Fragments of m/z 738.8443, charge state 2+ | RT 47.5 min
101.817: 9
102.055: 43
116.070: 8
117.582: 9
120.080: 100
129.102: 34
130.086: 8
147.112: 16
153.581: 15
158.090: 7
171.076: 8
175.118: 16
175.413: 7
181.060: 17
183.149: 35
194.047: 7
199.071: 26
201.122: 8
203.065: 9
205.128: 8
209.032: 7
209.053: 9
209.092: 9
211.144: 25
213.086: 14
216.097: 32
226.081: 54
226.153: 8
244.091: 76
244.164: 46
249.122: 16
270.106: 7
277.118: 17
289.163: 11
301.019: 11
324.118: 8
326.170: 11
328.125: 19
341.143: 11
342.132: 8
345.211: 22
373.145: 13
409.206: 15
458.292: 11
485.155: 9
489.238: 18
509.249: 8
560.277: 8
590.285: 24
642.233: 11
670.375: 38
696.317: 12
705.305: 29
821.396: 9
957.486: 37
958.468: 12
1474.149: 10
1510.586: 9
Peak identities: 120.080 imm(F); 244.091 b(2); 226.081 b(2)-H2O; 244.164 y(2); 102.055 a(1); 670.375 y(6); 957.486 y(9); 129.102 y(1)-H2O; 216.097 a(2); 345.211 y(3); 277.118 FE internal; 147.112 y(1); 249.122 FE-CO internal; 213.086 PD internal; 373.145 b(3)-H2O; 326.170 PDL internal; 458.292 y(4); 226.153 y(2)-H2O; 130.086 y(1)-NH3
Possible peptides:
- ENFEGTEPDLTPK	high, 99%
Chemical formula: C64H97N15O25
Calculated monoisotopic mass: 1475.6780 Da
Intensity explained: 55%
Bonds covered: 7 of 12
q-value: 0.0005
Source protein: 4-alpha-glucanotransferase (malQ, A0A0K2G9G5)
Location: 320-332
Protein's organism: Nitrospira moscoviensis
Measured neutral mass: 1475.674 Da
Residues whose order the peaks leave open: E1-N2, F3-E4, G5-E7, P8-D9

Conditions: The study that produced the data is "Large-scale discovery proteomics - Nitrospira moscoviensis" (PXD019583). organism=Nitrospira moscoviensis. The sample: run type: fraction series; strain: M-1; genome: NZ_CP011801.1; material: cells; medium: NOB mineral salts medium with nitrite; setting: membrane bioreactor, steady state; extract: soluble protein fraction, high pH reversed-phase fractionated; fraction: high pH fraction 2. enzyme=trypsin. MS used: Q Exactive.